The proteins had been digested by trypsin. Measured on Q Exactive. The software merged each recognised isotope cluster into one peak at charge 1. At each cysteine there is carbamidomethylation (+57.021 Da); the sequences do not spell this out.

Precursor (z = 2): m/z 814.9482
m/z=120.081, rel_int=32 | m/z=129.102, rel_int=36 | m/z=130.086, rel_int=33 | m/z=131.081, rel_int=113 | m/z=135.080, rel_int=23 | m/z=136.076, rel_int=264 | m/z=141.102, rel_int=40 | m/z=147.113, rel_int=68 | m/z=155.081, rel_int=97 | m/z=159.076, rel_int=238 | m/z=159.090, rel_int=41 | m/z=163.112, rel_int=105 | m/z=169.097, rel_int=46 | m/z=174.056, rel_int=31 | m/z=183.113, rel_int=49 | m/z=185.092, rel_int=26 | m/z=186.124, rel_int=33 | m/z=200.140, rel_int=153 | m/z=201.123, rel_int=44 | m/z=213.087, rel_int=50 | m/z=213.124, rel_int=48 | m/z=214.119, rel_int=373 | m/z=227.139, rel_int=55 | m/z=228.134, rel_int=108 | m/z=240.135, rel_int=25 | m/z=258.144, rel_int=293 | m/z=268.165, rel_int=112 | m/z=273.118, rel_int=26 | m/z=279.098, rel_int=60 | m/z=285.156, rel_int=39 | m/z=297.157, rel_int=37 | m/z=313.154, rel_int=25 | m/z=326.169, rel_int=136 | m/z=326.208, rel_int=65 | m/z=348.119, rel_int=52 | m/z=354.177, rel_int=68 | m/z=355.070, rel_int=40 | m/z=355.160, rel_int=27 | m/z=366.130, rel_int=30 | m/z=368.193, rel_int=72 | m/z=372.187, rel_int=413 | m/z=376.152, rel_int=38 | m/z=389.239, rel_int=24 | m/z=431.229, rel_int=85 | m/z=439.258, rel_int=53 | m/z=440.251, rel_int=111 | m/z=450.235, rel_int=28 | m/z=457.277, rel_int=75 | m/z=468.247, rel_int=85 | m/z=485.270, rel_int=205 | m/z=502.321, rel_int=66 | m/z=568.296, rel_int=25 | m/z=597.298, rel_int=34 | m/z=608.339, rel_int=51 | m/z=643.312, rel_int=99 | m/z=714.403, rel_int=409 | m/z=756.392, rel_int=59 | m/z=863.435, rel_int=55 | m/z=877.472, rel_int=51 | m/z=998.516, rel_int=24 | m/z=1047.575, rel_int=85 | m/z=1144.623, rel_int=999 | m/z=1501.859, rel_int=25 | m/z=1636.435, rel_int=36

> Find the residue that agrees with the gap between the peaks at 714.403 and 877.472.
A difference of 163.069 is observed; it matches tyrosine (Y), residue mass 163.063.

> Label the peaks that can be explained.
* 129.102 = y1-18
* 130.086 = y1-17
* 131.081 = a2
* 136.076 = immonium Y
* 147.113 = y1
* 155.081 = int(PG)
* 159.076 = b2
* 185.092 = int(PD-28)
* 186.124 = int(VN-28)
* 200.140 = int(NI-28)
* 213.087 = int(PD)
* 214.119 = int(VN)
* 228.134 = int(NI)
* 240.135 = b3-18
* 258.144 = b3
* 268.165 = int(IPG)
* 285.156 = int(AVN)
* 326.169 = int(PDI)
* 354.177 = b4-18
* 355.160 = b4-17
* 372.187 = b4
* 376.152 = int(YPD)
* 389.239 = y3
* 431.229 = int(PGLY)
* 439.258 = int(PDIL)
* 457.277 = a5
* 468.247 = b5-17
* 485.270 = b5
* 502.321 = y4
* 568.296 = int(PDILE)
* 643.312 = int(PGLYPD)
* 714.403 = y6
* 877.472 = y7
* 1047.575 = y9
* 1144.623 = y10

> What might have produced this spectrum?
SAVNIPGLYPDILEK
Match confidence: 99%

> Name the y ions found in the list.
y1, y3, y4, y6, y7, y9 and y10.